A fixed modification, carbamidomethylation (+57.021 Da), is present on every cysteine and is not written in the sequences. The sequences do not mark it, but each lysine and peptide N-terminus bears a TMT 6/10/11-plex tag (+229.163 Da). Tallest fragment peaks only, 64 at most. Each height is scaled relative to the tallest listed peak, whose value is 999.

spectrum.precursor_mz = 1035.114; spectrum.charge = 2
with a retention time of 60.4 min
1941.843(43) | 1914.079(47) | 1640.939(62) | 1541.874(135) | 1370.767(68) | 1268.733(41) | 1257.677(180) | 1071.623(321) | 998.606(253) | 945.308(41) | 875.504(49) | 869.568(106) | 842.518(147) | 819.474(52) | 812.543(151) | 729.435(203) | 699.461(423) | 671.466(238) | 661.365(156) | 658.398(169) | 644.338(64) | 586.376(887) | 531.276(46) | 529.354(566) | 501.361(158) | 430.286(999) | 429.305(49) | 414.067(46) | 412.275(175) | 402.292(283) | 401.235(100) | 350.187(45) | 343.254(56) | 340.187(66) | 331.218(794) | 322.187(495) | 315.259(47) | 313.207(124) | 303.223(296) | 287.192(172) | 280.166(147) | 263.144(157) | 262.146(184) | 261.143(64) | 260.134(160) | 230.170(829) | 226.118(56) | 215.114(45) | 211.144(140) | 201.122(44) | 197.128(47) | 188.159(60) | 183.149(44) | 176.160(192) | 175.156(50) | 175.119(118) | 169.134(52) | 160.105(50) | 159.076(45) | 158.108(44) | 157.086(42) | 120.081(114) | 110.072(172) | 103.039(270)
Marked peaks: 120.081 is imm F, 169.134 is internal PV-28, 175.119 is y1, 183.149 is internal LP-28, 197.128 is internal PV, 201.122 is internal VT, 211.144 is internal LP, 230.170 is tag ion, 303.223 is a1, 322.187 is y2, 331.218 is b1, 340.187 is internal PLE, 402.292 is a2, 412.275 is b2-18, 430.286 is b2, 501.361 is a3, 529.354 is b3, 586.376 is b4, 644.338 is y5-17, 661.365 is y5, 671.466 is a5, 699.461 is b5, 812.543 is b6, 869.568 is b7, 875.504 is y7, 998.606 is b8, 1071.623 is y9, 1257.677 is y11, 1370.767 is y12
Peptide matches:
1. TVVGILGEPVTLPLEFR: 99%
Modified residues: only the fixed ones
Bond coverage: 12 of 16
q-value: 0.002
Source protein: T-lymphocyte surface antigen Ly-9 (Ly9, Q01965)
Protein positions: 255-271
Taxon: Mus musculus

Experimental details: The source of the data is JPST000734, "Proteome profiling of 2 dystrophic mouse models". Species of origin: Mus musculus. The peptides result from digestion with trypsin. Mass spectrometer: Q Exactive. Fragmentation method: HCD.